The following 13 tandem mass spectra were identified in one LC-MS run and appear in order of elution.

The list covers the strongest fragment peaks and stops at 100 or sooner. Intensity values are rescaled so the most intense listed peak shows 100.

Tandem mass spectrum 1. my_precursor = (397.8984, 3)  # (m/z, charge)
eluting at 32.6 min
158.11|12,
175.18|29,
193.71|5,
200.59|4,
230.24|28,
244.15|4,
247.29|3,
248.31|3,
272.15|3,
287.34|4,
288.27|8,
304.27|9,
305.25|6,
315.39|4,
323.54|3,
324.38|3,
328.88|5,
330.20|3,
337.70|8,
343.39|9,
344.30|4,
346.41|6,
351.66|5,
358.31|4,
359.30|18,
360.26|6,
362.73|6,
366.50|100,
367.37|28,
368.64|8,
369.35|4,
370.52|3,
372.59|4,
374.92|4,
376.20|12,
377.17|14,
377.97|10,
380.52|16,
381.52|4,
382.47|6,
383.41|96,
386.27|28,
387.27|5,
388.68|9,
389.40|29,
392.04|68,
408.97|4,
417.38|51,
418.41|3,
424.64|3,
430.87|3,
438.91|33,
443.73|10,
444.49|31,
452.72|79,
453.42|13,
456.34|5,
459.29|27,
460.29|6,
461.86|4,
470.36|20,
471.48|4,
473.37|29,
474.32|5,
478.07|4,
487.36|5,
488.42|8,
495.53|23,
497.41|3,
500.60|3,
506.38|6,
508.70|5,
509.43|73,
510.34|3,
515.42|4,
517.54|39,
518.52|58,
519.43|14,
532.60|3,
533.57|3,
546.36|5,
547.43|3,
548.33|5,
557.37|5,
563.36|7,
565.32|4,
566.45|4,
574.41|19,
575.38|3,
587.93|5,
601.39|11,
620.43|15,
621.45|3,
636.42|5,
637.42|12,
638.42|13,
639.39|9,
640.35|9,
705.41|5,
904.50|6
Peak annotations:
175.18 → y1
288.27 → y2
359.30 → y3
473.37 → y4
574.41 → y5
705.41 → y6
386.27 → b1
487.36 → b2
417.38 → b5²⁺
904.50 → b6
452.72 → b6²⁺
509.43 → b7²⁺
158.11 → y1-NH3
470.36 → b2-NH3
601.39 → b3-NH3
358.31 → a1
459.29 → a2
392.04 → p-H2O³⁺
387.27 → b1+i
471.48 → b2-NH3+i
474.32 → y4+i
575.38 → y5+i
Candidate sequences: {"(tmt)-RTMTNALR": "secure"}
Mass error: -1.9 ppm | Bond coverage: 7 of 7 | Measured neutral mass: 1190.673 Da

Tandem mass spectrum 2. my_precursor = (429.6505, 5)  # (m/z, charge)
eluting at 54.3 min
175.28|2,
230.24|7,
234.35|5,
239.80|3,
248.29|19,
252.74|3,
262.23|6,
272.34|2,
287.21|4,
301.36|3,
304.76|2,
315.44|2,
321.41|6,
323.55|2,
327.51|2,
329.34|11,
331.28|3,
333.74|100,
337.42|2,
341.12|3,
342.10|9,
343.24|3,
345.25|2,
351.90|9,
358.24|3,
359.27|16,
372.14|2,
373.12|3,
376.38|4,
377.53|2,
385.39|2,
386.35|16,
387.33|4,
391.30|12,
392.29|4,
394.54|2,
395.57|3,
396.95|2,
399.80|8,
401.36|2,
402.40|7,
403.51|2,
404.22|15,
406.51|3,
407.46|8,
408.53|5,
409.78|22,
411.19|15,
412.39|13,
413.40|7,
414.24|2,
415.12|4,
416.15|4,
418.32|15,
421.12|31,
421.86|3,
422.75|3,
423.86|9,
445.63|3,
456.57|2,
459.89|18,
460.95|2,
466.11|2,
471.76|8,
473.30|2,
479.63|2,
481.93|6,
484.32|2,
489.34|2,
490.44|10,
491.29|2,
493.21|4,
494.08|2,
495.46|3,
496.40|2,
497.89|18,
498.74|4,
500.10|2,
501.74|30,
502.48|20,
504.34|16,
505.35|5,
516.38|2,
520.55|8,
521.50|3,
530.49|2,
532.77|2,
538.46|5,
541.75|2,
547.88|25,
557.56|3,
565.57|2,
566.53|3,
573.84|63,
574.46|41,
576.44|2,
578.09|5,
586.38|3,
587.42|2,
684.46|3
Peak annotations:
262.23 → y2
391.30 → y3
504.34 → y4
333.74 → y6³⁺
409.78 → y8³⁺
351.90 → b2²⁺
459.89 → b4²⁺
573.84 → b6²⁺
547.88 → b8³⁺
392.29 → y3+i
505.35 → y4+i
Candidate sequences: {"(tmt)-K(tmt)DSELDK(tmt)HLESR": "secure"}
Mass error: -2.1 ppm | Bond coverage: 6 of 11 | Measured neutral mass: 2143.216 Da

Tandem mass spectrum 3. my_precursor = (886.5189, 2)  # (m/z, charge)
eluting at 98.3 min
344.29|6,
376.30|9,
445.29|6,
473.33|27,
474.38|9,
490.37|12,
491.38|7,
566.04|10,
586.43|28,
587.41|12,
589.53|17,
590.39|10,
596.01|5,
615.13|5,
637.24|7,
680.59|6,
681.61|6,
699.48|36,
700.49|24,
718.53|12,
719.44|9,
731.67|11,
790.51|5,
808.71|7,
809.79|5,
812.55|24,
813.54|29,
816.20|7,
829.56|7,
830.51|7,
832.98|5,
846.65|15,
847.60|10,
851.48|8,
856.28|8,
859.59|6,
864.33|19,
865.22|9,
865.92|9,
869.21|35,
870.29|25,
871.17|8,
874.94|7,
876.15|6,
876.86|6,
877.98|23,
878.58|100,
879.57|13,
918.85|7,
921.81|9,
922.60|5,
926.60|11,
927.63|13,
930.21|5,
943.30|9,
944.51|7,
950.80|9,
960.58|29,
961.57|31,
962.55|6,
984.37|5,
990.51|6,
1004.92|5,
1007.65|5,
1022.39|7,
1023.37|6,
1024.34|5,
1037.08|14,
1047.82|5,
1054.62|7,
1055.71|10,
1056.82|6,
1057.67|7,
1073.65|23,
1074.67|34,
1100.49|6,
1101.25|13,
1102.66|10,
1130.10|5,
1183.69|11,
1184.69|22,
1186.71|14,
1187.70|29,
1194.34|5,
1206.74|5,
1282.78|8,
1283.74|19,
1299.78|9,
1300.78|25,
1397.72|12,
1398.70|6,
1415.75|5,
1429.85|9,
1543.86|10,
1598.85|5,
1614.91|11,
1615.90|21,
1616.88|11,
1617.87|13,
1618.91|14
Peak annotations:
376.30 → y1
490.37 → y2
589.53 → y3
718.53 → y4
846.65 → y5
960.58 → y6
1073.65 → y7
1186.71 → y8
1299.78 → y9
344.29 → b1
473.33 → b2
586.43 → b3
699.48 → b4
812.55 → b5
926.60 → b6
1054.62 → b7
1183.69 → b8
1282.78 → b9
829.56 → y5-NH3
445.29 → a2
474.38 → b2+i
587.41 → b3+i
847.60 → y5+i
Candidate sequences: {"(tmt)-NELLLNQEVNK(tmt)": "secure"}
Mass error: -0.7 ppm | Bond coverage: 10 of 10 | Measured neutral mass: 1771.023 Da

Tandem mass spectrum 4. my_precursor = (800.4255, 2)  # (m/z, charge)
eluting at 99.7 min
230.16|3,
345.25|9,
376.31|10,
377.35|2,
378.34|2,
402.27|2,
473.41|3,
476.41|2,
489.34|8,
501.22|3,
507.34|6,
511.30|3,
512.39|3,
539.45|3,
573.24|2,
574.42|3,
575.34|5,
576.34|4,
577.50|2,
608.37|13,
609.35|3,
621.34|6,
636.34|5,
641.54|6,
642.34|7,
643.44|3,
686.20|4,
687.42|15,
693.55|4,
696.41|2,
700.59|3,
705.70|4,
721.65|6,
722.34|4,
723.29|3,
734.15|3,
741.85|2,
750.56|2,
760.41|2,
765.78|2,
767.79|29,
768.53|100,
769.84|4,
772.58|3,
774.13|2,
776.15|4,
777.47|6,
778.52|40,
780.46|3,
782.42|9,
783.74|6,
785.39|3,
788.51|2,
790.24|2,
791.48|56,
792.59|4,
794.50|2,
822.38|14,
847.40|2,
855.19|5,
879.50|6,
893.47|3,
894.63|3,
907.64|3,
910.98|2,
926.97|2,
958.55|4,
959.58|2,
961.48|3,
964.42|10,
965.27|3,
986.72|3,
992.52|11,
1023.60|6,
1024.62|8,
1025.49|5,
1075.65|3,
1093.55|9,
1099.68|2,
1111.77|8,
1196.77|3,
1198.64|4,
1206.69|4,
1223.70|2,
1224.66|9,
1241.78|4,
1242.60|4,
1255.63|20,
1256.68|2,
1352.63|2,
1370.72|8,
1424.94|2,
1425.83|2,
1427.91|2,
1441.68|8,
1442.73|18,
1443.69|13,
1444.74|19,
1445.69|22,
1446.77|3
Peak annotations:
376.31 → y1
507.34 → y2
608.37 → y3
778.52 → y5
907.64 → y6
964.42 → y7
1111.77 → y8
1198.64 → y9
1255.63 → y10
345.25 → b1
402.27 → b2
636.34 → b4
822.38 → b6
879.50 → b7
992.52 → b8
1093.55 → b9
1224.66 → b10
760.41 → y5-H2O
1075.65 → b9-H2O
1206.69 → b10-H2O
791.48 → p-H2O²⁺
377.35 → y1+i
609.35 → y3+i
965.27 → y7+i
1256.68 → y10+i
Candidate sequences: {"(tmt)-DGSFGEGLTMK(tmt)": "secure"}
Mass error: -1.0 ppm | Bond coverage: 10 of 10 | Measured neutral mass: 1598.836 Da

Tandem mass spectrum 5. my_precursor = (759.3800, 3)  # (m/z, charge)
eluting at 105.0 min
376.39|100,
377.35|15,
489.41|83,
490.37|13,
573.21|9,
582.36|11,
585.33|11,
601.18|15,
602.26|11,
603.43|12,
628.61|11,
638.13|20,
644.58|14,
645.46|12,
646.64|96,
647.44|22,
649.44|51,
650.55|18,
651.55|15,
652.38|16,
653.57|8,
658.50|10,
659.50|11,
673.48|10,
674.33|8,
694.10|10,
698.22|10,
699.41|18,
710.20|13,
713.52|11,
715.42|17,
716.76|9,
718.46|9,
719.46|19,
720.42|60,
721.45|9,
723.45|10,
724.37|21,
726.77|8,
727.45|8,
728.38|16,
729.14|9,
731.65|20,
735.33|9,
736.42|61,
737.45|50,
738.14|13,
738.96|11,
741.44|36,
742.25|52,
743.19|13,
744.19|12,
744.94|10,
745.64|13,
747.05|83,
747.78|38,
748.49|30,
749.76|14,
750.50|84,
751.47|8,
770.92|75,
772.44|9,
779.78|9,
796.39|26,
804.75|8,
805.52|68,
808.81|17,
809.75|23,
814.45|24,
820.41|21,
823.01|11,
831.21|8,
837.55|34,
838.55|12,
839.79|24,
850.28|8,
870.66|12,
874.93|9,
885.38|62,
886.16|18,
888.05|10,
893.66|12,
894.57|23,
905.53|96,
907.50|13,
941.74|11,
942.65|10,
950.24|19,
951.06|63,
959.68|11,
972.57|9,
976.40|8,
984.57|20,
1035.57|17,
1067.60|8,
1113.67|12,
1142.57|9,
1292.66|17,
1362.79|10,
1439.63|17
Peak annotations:
376.39 → y1
489.41 → y2
649.44 → y3
736.42 → y4
837.55 → y5
984.57 → y6
1113.67 → y7
820.41 → b6
907.50 → b7
1035.57 → b8
582.36 → b9²⁺
1292.66 → b10
646.64 → b10²⁺
1439.63 → b11
720.42 → b11²⁺
770.92 → b12²⁺
814.45 → b13²⁺
894.57 → b14²⁺
951.06 → b15²⁺
718.46 → y4-H2O
805.52 → b13-H2O²⁺
885.38 → b14-H2O²⁺
719.46 → b5 or y4-NH3
377.35 → y1+i
490.37 → y2+i
650.55 → y3+i
838.55 → y5+i
Candidate sequences: {"(tmt)-VGSDMTSQQEFTSC(cam)LK(tmt)": "secure"}
Mass error: -2.1 ppm | Bond coverage: 10 of 15 | Measured neutral mass: 2275.118 Da

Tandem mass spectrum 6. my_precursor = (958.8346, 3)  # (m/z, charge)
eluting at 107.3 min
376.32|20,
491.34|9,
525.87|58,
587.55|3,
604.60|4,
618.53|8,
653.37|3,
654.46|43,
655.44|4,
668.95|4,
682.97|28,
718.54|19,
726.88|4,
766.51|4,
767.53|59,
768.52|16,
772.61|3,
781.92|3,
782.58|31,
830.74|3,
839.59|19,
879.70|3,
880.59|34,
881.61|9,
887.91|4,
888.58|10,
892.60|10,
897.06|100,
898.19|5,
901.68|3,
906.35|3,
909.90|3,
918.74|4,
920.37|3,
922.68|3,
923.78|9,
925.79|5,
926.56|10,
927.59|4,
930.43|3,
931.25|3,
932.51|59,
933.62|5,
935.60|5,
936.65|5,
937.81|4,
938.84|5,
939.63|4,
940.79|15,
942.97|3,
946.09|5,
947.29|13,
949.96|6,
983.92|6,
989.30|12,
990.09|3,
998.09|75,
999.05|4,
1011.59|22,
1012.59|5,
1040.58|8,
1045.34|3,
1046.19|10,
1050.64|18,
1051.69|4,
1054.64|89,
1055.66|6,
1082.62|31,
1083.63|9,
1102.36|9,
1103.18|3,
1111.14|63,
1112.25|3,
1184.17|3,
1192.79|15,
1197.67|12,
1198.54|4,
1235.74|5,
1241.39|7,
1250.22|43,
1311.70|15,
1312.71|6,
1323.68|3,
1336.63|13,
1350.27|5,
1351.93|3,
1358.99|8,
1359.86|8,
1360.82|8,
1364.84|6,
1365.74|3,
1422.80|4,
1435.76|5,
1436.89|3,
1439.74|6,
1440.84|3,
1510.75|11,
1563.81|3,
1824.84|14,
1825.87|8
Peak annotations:
376.32 → y1
491.34 → y2
654.46 → y3
767.53 → y4
880.59 → y5
1011.59 → y6
1082.62 → y7
1197.67 → y8
1311.70 → y9
1439.74 → y10
1510.75 → y11
1824.84 → y14
587.55 → b1
772.61 → b3
935.60 → b4
1050.64 → b5
525.87 → b5²⁺
1235.74 → b7
618.53 → b7²⁺
1364.84 → b8
682.97 → b8²⁺
1435.76 → b9
718.54 → b9²⁺
1563.81 → b10
782.58 → b10²⁺
839.59 → b11²⁺
897.06 → b12²⁺
932.51 → b13²⁺
998.09 → b14²⁺
1054.64 → b15²⁺
1111.14 → b16²⁺
1192.79 → b17²⁺
1250.22 → b18²⁺
923.78 → b13-H2O²⁺
989.30 → b14-H2O²⁺
1102.36 → b16-H2O²⁺
655.44 → y3+i
768.52 → y4+i
881.61 → y5+i
1012.59 → y6+i
1051.69 → b5+i
1083.63 → y7+i
1198.54 → y8+i
1312.71 → y9+i
1365.74 → b8+i
1436.89 → b9+i
1440.84 → y10+i
1825.87 → y14+i
Candidate sequences: {"(tmt)-K(tmt)GQYDGQEAQNDAMILYDK(tmt)": "secure"}
Mass error: -0.6 ppm | Bond coverage: 16 of 18 | Measured neutral mass: 2873.482 Da

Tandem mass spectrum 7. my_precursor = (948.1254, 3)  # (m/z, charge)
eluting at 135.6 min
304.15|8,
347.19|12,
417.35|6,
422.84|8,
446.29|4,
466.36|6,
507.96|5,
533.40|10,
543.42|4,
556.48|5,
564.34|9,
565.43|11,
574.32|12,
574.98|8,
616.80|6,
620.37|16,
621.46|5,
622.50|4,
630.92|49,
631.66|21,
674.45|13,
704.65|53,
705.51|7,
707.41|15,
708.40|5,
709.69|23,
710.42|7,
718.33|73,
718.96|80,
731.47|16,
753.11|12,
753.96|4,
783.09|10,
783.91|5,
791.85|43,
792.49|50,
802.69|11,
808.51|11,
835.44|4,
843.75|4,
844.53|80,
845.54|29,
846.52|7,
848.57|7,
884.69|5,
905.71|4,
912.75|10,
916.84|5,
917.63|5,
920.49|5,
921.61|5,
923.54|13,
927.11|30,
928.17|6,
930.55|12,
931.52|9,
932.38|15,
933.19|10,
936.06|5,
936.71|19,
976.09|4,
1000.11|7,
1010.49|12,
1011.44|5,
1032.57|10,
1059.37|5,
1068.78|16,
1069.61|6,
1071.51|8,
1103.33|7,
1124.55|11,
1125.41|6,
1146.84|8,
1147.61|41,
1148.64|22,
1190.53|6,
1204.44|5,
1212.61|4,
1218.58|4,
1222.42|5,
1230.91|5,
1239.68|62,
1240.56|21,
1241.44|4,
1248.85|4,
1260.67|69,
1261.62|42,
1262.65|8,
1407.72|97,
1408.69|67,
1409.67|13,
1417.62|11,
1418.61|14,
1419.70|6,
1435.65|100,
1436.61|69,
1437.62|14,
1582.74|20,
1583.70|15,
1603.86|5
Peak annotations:
347.19 → y3
446.29 → y4
533.40 → y5
620.37 → y6
707.41 → y7
808.51 → y8
923.54 → y9
1010.49 → y10
1124.55 → y11
1435.65 → y14
718.33 → y14²⁺
1582.74 → y15
791.85 → y15²⁺
848.57 → y16²⁺
1000.11 → y19²⁺
543.42 → b3
674.45 → b4
731.47 → b5
844.53 → b6
1032.57 → b8
1147.61 → b9
574.32 → b9²⁺
1260.67 → b10
630.92 → b10²⁺
1407.72 → b11
704.65 → b11²⁺
753.11 → b12²⁺
1603.86 → b13
802.69 → b13²⁺
1068.78 → b18²⁺
1248.85 → b22²⁺
1417.62 → y14-H2O
1418.61 → y14-NH3
783.09 → y15-H2O²⁺
1146.84 → b20-H2O²⁺
1239.68 → y12 or b22-H2O²⁺
621.46 → y6+i
708.40 → y7+i
845.54 → b6+i
1011.44 → y10+i
1125.41 → y11+i
1148.64 → b9+i
1261.62 → b10+i
1408.69 → b11+i
1419.70 → y14-NH3+i
1436.61 → y14+i
1583.70 → y15+i
Candidate sequences: {"(tmt)-AELMGISTDIFPVDNSDTSSSVDGR": "secure"}
Mass error: +0.1 ppm | Bond coverage: 19 of 24 | Measured neutral mass: 2841.354 Da

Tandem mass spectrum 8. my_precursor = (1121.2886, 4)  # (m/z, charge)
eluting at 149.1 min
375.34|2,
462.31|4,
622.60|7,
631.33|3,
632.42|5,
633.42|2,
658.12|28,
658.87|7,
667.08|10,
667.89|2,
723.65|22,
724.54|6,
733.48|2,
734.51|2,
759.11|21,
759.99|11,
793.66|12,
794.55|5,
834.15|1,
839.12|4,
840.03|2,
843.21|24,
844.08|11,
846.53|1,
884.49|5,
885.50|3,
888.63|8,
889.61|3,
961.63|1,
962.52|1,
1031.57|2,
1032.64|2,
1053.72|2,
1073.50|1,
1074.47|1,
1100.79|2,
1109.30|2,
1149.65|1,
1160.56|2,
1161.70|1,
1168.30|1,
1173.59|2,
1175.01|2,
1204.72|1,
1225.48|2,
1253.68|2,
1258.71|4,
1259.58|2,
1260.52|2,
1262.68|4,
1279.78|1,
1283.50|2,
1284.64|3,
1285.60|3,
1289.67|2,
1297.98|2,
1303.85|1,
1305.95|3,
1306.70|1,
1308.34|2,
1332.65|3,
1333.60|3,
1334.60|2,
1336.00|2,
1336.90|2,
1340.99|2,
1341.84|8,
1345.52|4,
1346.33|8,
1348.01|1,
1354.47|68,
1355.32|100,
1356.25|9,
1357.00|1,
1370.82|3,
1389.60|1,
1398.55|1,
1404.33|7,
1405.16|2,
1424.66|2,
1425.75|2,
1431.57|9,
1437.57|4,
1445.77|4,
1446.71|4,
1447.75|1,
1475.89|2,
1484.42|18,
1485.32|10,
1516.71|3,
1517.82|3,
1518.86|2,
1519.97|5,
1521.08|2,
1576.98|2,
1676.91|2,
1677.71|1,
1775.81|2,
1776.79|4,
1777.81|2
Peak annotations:
462.31 → y4
632.42 → y6
733.48 → y7
1424.66 → y13
1305.95 → y24²⁺
1354.47 → y25²⁺
884.49 → b5
1160.56 → b7
1332.65 → b9
667.08 → b9²⁺
1445.77 → b10
723.65 → b10²⁺
1516.71 → b11
759.11 → b11²⁺
1775.81 → b13
888.63 → b13²⁺
1437.57 → b23²⁺
633.42 → y6+i
885.50 → b5+i
1161.70 → b7+i
1333.60 → b9+i
1425.75 → y13+i
1446.71 → b10+i
1517.82 → b11+i
Candidate sequences: {"(tmt)-NTYFEFETALAC(cam)VPSPVDC(cam)QVTDLAGNEYDLTGLSTVR": "probable"}
Mass error: +0.2 ppm | Bond coverage: 12 of 37 | Measured neutral mass: 4481.125 Da

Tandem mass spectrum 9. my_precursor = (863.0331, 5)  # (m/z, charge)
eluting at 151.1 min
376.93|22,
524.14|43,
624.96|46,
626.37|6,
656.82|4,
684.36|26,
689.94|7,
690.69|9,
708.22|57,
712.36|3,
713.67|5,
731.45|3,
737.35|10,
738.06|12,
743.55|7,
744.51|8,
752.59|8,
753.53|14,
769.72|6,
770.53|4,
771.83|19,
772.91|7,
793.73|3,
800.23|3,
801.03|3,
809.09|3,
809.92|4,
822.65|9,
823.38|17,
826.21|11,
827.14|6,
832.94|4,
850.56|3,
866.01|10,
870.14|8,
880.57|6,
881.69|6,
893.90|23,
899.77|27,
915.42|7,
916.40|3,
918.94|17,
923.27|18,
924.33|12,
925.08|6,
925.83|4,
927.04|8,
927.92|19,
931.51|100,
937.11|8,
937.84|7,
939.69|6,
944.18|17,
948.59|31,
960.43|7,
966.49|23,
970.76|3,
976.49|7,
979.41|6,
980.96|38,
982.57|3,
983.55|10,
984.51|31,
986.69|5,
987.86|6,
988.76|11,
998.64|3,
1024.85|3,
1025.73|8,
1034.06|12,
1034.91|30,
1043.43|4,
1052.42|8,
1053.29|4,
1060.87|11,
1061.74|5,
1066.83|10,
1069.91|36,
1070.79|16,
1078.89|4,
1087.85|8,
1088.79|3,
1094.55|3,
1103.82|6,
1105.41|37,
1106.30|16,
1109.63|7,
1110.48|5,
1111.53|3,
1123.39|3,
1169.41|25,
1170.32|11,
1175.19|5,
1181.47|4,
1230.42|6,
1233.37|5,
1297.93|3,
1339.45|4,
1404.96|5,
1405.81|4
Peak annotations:
899.77 → y5
986.69 → y6
826.21 → b10²⁺
927.04 → b12²⁺
983.55 → b13²⁺
1034.06 → b14²⁺
1069.91 → b15²⁺
1105.41 → b16²⁺
1169.41 → b17²⁺
753.53 → y4-H2O
998.64 → b5-NH3
Candidate sequences: {"(tmt)-EALK(tmt)DEYDDLSDLTAAQQETLSDWESQFTFK(tmt)": "secure"}
Mass error: -1.7 ppm | Bond coverage: 9 of 30 | Measured neutral mass: 4310.129 Da

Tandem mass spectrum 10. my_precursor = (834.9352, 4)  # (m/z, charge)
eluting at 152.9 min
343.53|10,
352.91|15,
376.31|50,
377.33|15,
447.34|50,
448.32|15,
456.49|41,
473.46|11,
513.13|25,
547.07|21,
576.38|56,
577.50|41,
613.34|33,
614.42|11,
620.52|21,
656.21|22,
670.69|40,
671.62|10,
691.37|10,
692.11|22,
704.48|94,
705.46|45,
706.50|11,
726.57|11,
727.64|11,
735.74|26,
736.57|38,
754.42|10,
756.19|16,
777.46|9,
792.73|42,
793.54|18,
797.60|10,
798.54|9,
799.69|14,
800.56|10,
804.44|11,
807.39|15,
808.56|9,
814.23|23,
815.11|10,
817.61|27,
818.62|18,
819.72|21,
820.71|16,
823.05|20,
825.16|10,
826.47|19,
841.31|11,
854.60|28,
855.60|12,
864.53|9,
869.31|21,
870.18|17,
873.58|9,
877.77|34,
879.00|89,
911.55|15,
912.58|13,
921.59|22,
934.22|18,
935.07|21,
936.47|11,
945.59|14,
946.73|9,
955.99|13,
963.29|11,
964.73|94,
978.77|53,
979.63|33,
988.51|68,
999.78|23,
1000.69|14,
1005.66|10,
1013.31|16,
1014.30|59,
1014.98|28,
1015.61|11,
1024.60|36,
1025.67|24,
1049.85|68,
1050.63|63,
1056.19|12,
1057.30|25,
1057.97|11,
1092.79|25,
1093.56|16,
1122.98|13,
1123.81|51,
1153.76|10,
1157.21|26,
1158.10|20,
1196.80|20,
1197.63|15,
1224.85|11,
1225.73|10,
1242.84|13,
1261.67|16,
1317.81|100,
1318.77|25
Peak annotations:
376.31 → y1
447.34 → y2
576.38 → y3
704.48 → y4
352.91 → y4²⁺
817.61 → y5
945.59 → y6
473.46 → y6²⁺
620.52 → y8²⁺
877.77 → y13²⁺
934.22 → y14²⁺
999.78 → y15²⁺
1057.30 → y16²⁺
1157.21 → y18²⁺
613.34 → b4
726.57 → b5
854.60 → b6
911.55 → b7
1024.60 → b8
1153.76 → b9
792.73 → b13²⁺
978.77 → b16²⁺
1014.30 → b17²⁺
1049.85 → b18²⁺
1196.80 → b20²⁺
377.33 → y1+i
448.32 → y2+i
614.42 → b4+i
705.46 → y4+i
818.62 → y5+i
855.60 → b6+i
946.73 → y6+i
1025.67 → b8+i
Candidate sequences: {"(tmt)-IAAQLQGIEADMLDQEAAFM(ox)QIQEAK(tmt)": "secure"}
Mass error: -0.9 ppm | Bond coverage: 19 of 25 | Measured neutral mass: 3335.712 Da

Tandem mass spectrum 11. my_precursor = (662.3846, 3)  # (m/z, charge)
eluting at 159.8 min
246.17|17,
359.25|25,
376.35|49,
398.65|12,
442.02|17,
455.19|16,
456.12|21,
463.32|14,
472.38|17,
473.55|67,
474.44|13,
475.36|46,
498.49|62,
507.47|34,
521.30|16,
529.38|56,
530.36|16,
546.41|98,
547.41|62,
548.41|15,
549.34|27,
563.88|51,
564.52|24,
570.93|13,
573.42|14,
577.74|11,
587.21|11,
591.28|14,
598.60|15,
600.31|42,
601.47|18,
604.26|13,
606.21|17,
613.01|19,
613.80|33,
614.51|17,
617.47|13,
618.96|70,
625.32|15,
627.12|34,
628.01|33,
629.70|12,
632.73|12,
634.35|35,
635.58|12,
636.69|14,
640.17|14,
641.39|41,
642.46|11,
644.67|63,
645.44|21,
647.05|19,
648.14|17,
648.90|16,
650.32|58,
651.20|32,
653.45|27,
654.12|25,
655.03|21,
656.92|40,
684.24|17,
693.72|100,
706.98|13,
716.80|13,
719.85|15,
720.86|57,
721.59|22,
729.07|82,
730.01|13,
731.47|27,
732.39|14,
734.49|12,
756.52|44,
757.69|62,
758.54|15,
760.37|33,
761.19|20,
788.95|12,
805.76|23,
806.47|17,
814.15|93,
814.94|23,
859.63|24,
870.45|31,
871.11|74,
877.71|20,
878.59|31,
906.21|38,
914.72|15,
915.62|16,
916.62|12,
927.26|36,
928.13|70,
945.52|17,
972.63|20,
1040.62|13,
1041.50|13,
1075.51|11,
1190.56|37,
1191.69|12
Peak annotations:
246.17 → y2
359.25 → y3
472.38 → y4
529.38 → y5
731.47 → y7
859.63 → y8
972.63 → y9
507.47 → b8²⁺
563.88 → b9²⁺
729.07 → b12²⁺
757.69 → b13²⁺
814.15 → b14²⁺
870.45 → b15²⁺
906.21 → b16²⁺
498.49 → b8-H2O²⁺
618.96 → b10-H2O²⁺
600.31 → y6 or b4
693.72 → y13²⁺ or b11²⁺
530.36 → y5+i
732.39 → y7+i
Candidate sequences: {"(tmt)-IAEGVNSLLQMAGLLAR": "probable"}
Mass error: -1.1 ppm | Bond coverage: 8 of 16 | Measured neutral mass: 1984.132 Da

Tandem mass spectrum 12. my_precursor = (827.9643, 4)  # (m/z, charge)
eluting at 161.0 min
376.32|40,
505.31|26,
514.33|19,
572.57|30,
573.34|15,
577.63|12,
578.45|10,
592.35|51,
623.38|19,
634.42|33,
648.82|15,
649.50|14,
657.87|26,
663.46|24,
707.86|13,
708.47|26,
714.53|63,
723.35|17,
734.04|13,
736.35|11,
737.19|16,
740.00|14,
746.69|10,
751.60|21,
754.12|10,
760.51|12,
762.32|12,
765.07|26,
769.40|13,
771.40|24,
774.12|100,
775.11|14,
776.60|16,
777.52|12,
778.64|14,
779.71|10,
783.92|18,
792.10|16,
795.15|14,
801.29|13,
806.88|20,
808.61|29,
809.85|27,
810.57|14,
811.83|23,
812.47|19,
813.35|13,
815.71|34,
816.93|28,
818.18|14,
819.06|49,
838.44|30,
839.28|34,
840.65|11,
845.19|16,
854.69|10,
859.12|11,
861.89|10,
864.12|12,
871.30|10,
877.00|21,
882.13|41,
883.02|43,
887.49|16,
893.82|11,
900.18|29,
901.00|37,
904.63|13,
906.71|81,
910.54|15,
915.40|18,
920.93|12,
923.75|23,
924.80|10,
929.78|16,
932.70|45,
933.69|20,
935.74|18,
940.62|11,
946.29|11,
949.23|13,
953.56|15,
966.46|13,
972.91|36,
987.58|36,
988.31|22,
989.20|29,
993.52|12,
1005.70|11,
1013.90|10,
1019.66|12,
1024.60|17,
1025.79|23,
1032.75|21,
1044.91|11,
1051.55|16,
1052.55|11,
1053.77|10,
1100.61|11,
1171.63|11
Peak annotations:
376.32 → y1
505.31 → y2
592.35 → y3
663.46 → y4
776.60 → y5
808.61 → y13²⁺
882.13 → y14²⁺
932.70 → y15²⁺
989.20 → y16²⁺
1032.75 → y17²⁺
887.49 → b6
774.12 → b13²⁺
904.63 → b15²⁺
Candidate sequences: {"(tmt)-AIM(ox)NLVTGVTSLTFNPTTEILAIASEK(tmt)": "secure"}
Mass error: -2.2 ppm | Bond coverage: 12 of 26 | Measured neutral mass: 3307.828 Da

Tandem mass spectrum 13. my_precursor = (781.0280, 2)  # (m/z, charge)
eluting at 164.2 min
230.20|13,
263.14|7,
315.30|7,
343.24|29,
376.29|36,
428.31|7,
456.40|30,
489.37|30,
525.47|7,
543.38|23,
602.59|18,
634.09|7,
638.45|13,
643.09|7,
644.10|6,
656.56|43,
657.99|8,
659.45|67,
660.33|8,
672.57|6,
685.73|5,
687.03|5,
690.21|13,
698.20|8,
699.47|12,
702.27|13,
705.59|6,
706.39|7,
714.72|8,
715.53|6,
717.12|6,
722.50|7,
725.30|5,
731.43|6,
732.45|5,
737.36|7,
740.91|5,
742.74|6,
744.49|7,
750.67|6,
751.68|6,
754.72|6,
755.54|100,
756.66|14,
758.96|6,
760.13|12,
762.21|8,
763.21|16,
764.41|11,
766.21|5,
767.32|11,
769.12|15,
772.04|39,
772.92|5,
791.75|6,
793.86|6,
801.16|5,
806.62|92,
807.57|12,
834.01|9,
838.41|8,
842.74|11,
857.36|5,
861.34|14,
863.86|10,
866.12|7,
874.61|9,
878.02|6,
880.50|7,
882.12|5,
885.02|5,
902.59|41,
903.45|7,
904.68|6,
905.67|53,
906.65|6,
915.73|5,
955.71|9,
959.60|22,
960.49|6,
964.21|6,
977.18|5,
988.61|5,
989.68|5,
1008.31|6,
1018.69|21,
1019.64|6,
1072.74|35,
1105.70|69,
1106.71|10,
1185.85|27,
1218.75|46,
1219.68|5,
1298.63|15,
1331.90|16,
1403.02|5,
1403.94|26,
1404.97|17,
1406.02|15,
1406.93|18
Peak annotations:
376.29 → y1
489.37 → y2
602.59 → y3
659.45 → y4
806.62 → y5
905.67 → y6
1018.69 → y7
1105.70 → y8
1218.75 → y9
343.24 → b1
456.40 → b2
543.38 → b3
656.56 → b4
755.54 → b5
902.59 → b6
959.60 → b7
1072.74 → b8
1185.85 → b9
525.47 → b3-H2O
638.45 → b4-H2O
315.30 → a1
428.31 → a2
874.61 → a6
772.04 → p-H2O²⁺
660.33 → y4+i
756.66 → b5+i
807.57 → y5+i
903.45 → b6+i
906.65 → y6+i
960.49 → b7+i
1019.64 → y7+i
1106.71 → y8+i
1219.68 → y9+i
Candidate sequences: {"(tmt)-LISLVFGLLK(tmt)": "secure"}
Mass error: -0.4 ppm | Bond coverage: 9 of 9 | Measured neutral mass: 1560.041 Da

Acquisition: Source organism: Homo sapiens. Proteolysis: trypsin. Instrument: Orbitrap Fusion Lumos, CID. Fragment masses are of low resolution, good to about 0.5 m/z.